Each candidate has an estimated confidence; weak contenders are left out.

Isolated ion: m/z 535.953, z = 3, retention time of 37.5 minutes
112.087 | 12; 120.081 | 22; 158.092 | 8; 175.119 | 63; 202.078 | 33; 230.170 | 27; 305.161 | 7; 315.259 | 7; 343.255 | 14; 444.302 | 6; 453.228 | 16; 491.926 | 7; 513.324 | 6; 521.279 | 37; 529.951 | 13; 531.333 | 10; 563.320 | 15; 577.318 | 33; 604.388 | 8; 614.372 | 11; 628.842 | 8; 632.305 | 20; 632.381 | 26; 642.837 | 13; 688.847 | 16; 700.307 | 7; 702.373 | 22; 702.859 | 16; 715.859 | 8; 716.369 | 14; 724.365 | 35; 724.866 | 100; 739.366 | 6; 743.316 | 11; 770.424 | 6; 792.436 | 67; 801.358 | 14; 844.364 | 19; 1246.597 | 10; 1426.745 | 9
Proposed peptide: [+229.1629]-LTSTITGVEMFR with a sodium ion in place of a proton (+21.982 Da) (unlocalised)
Assignment confidence: highly likely, 90%
Measured neutral mass: 1604.837 Da
Interpreted peaks:
112.087 | 12 "imm. R-NH3"; 120.081 | 22 "imm. F"; 158.092 | 8 "y1-NH3"; 175.119 | 63 "y1"; 202.078 | 33 "n/a"; 230.170 | 27 "cleaved tag"; 305.161 | 7 "y2-NH3"; 315.259 | 7 "a1"; 343.255 | 14 "b1"; 444.302 | 6 "b2"; 453.228 | 16 "y3"; 491.926 | 7 "n/a"; 513.324 | 6 "b3-H2O"; 521.279 | 37 "n/a"; 529.951 | 13 "precursor-H2O+++"; 531.333 | 10 "b3"; 563.320 | 15 "n/a"; 577.318 | 33 "n/a"; 604.388 | 8 "a4"; 614.372 | 11 "b4-H2O"; 628.842 | 8 "n/a"; 632.305 | 20 "y11++"; 632.381 | 26 "b4"; 642.837 | 13 "n/a"; 688.847 | 16 "n/a"; 700.307 | 7 "n/a"; 702.373 | 22 "n/a"; 702.859 | 16 "n/a"; 715.859 | 8 "n/a"; 716.369 | 14 "n/a"; 724.365 | 35 "n/a"; 724.866 | 100 "n/a"; 739.366 | 6 "n/a"; 743.316 | 11 "y6-NH3"; 770.424 | 6 "n/a"; 792.436 | 67 "n/a"; 801.358 | 14 "n/a"; 844.364 | 19 "y7-NH3"; 1246.597 | 10 "n/a"; 1426.745 | 9 "n/a"

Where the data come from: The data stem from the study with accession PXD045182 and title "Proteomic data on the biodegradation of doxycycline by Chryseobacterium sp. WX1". The sample analysed here came from Chryseobacterium sp. P567. For digestion, trypsin was used. Instrument: Orbitrap Exploris 480, HCD.